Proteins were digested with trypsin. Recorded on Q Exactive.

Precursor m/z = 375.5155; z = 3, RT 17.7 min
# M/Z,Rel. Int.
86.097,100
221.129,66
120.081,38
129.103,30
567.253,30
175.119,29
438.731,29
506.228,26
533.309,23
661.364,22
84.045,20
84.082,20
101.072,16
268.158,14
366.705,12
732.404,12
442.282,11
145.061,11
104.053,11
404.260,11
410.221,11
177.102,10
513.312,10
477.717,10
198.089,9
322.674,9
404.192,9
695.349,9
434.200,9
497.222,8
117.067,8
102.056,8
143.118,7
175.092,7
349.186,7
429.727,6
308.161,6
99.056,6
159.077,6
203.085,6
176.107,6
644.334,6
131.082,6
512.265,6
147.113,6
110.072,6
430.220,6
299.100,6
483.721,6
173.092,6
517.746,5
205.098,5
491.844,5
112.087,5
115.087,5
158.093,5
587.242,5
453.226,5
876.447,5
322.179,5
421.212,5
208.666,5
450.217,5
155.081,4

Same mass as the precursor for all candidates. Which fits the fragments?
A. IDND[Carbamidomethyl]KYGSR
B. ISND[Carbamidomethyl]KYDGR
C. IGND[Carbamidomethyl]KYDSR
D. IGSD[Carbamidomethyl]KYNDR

Option D. Per candidate, the matched b and y ions number 2 for A, 3 for B, 3 for C and 7 for D.

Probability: 0.85
Ions assigned:
Imm-K-NH3: 84.082
Imm-L/I: 86.097
Imm-R-NH3: 112.087
a2: 143.118
y1-NH3: 158.093
y1: 175.119
y3: 404.192
y6²⁺: 434.200
y7²⁺: 477.717
y8-H2O²⁺: 497.222
y8²⁺: 506.228
y4: 567.253
y5: 695.349